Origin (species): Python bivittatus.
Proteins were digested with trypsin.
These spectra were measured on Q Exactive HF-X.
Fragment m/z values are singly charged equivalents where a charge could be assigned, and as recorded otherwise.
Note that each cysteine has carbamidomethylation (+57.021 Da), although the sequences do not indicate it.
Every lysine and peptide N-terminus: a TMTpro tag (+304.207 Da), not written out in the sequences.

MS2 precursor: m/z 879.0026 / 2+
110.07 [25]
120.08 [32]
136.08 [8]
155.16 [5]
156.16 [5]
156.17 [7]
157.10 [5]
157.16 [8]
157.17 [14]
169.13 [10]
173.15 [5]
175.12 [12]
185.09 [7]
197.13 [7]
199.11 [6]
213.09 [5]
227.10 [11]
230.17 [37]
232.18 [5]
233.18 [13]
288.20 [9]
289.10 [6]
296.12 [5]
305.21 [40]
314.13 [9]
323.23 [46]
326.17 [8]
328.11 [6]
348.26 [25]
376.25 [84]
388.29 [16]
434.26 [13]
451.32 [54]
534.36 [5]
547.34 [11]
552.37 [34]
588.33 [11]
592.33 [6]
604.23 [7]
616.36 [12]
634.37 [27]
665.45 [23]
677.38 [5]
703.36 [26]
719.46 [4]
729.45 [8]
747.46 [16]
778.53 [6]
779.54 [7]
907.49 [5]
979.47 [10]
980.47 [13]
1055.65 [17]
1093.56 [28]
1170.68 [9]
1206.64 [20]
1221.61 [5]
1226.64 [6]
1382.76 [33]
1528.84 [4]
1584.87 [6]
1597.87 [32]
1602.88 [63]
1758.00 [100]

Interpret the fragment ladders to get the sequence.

Charge 2+ and m/z 879.0026 put the neutral mass of the precursor at 1755.991 Da.

y series, read from the C-terminus, beginning at water plus a proton (19.018):
y1 451.32: +432.30 = K(+304.21)
y2 552.37: +101.05 = T
y3 665.45: +113.08 = L/I
y4 778.53: +113.08 = L/I
From the end of the y ladder to the whole peptide (MH+): 978.47 = an open gap

b-ion series, N-terminus onward, starting at 1.007 (a proton):
b1 376.25: +375.24 = A with the terminal +304.21
b3 588.33: +212.08 = a gap that fits D + P (order open)
b4 703.36: +115.03 = D
b6 979.47: +276.11 = a gap that fits E + F (order open)

So far the sequence reads A[212.08 Da]D[276.11 Da]LLTK, with masses in place of the unread parts. Each L may be isoleucine.

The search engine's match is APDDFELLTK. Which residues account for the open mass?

212.08 = PD (calculated 212.080)
276.11 = FE (calculated 276.111)
Its calculated mass is 1755.990 Da, and the precursor gives 1755.991.

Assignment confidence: firm, 99%
Assignments: imm. F at 120.08; tag ion at 305.21; internal-PDD at 328.11; a1 at 348.26; b1 at 376.25; y1 at 451.32; y2-H2O at 534.36; y2 at 552.37; b3 at 588.33; internal-PDDFE at 604.23; y3 at 665.45; b4 at 703.36; y4 at 778.53; b6 at 979.47